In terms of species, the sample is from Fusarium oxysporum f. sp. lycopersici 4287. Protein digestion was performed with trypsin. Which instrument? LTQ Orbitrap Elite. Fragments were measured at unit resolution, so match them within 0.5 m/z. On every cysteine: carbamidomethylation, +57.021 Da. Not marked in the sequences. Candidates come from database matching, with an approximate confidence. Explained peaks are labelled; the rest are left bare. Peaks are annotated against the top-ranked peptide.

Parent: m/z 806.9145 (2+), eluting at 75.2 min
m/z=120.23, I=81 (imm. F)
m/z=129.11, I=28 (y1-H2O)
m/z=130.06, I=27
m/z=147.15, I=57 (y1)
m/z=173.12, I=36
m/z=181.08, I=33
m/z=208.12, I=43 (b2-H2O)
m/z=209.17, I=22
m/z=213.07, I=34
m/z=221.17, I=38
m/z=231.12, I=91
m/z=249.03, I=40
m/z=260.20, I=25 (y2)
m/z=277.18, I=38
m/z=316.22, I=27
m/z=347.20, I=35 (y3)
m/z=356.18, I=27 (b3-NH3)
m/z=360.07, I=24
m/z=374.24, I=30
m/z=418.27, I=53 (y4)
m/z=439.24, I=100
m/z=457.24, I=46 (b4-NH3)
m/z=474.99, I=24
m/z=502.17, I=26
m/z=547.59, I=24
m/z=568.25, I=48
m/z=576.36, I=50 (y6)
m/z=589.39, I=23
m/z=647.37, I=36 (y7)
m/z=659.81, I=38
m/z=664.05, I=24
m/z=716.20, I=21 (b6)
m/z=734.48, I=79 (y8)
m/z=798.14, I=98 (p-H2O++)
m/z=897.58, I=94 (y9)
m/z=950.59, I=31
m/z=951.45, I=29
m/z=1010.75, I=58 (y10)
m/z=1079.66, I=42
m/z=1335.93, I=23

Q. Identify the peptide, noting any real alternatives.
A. QPFTELYSAGTASLK
Confidence in the match: 99%

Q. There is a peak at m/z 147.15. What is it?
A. Ion: y1. m/z: 147.15. Corresponds to the last residue (K), charge 1+.

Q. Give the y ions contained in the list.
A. y1, y2, y3, y4, y6, y7, y8, y9 and y10.

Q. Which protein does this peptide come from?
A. Peptide hydrolase (FOXG_09102, A0A0J9VAF2), residues 84 to 98.

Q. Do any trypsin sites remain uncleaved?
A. The peptide contains none.